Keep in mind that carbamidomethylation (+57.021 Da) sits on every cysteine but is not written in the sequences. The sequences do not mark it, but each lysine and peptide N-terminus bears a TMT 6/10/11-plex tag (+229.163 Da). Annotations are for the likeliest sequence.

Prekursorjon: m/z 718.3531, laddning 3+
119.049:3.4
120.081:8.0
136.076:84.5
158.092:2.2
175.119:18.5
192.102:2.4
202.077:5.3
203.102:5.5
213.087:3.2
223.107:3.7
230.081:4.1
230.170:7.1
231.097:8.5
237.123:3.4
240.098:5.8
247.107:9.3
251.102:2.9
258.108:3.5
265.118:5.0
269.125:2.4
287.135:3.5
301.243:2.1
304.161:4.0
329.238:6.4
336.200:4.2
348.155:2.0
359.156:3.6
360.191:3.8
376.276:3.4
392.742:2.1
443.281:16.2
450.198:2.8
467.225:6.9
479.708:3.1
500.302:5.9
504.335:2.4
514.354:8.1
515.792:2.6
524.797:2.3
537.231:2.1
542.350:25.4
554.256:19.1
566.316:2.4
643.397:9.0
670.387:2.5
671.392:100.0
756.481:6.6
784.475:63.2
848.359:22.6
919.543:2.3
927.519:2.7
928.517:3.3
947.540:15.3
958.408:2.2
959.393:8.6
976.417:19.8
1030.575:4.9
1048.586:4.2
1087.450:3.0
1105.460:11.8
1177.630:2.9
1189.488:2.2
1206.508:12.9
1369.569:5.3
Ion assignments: {"175.119": "y1+", "304.161": "y2+", "467.225": "y3+", "554.256": "y4+", "848.359": "y6+", "976.417": "y7+", "1105.460": "y8+", "1206.508": "y9+", "1369.569": "y10+", "329.238": "b1+", "443.281": "b2+", "542.350": "b3+", "671.392": "b4+", "784.475": "b5+", "947.540": "b6+", "1048.586": "b7+", "1177.630": "b8+", "158.092": "y1-NH3+", "287.135": "y2-NH3+", "450.198": "y3-NH3+", "537.231": "y4-NH3+", "958.408": "y7-H2O+", "959.393": "y7-NH3+", "479.708": "y7-H2O++", "1087.450": "y8-H2O+", "1189.488": "y9-NH3+", "1030.575": "b7-H2O+", "301.243": "a1+", "514.354": "a3+", "643.397": "a4+", "756.481": "a5+", "919.543": "a6+", "203.102": "internal TE-CO", "213.087": "internal TE-H2O", "223.107": "internal YS-CO", "231.097": "internal TE", "237.123": "internal YT-CO", "240.098": "internal EQ-H2O", "247.107": "internal YT-H2O", "251.102": "internal YS", "258.108": "internal EQ", "265.118": "internal YT", "359.156": "internal TEQ", "136.076": "Imm-Y", "230.170": "intact tag"}
Hits:
* VNVEIYTEQMYSYER (confident)
Modified residues: only the fixed ones
Calculated monoisotopic mass: 2152.0350 Da
Precursor mass error: +1.2 ppm
Cleavages seen: 13 of 14
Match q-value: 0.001
Neutral mass: 2152.037 Da

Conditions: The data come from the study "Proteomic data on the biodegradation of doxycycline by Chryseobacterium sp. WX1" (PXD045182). The sample comes from Chryseobacterium sp. P567. Experimental condition: strain: WX1; material: cells; time: 24 h; medium: doxycycline degradation medium. The proteins were cleaved with trypsin. MS2 spectra: HCD, acquired on Orbitrap Exploris 480.